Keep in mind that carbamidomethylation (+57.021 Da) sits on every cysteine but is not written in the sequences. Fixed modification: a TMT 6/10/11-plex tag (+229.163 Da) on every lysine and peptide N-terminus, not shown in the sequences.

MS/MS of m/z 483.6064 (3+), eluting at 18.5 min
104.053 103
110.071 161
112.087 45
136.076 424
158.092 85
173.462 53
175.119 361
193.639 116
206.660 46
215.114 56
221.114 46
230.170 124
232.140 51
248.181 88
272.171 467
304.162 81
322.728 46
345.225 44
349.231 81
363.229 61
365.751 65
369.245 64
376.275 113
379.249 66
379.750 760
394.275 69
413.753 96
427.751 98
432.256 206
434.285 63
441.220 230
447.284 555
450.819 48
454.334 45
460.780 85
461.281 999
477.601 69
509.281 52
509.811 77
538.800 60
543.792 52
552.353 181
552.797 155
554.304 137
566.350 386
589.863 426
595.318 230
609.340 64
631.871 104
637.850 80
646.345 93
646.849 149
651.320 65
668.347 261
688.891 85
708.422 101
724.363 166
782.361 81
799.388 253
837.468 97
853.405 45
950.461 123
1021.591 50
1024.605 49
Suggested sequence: RIPEEYSLGR [very strong, 99%]
Elemental formula: C61[13C]4H106N17[15N]O19
Matched intensity: 30%
Bonds covered: 9 of 9
Species: Homo sapiens
Neutral mass: 1447.797 Da
Order taken from the database: none
Peak identities:
ion	m/z
imm(R-NH3)	112.087
imm(Y)	136.076
y(1)-NH3	158.092
y(1)	175.119
b(1)(2+)	193.639
y(2)-NH3	215.114
whole tag	230.170
y(2)	232.140
y(3)	345.225
b(4)(2+)	363.229
b(5)(2+)	427.751
y(4)	432.256
p-H2O(3+)	477.601
b(6)(2+)	509.281
b(7)-H2O(2+)	543.792
b(7)(2+)	552.797
y(5)	595.318
b(8)(2+)	609.340
b(9)(2+)	637.850
b(4)-NH3	708.422
y(6)	724.363
b(5)-NH3	837.468
y(7)	853.405
y(8)	950.461

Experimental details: The sample under study is from Homo sapiens. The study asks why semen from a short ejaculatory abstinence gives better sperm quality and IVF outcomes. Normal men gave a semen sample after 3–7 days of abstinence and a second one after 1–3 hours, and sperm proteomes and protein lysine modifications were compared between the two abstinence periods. Protease: trypsin. Acquisition details: instrument Orbitrap Fusion, fragmentation HCD.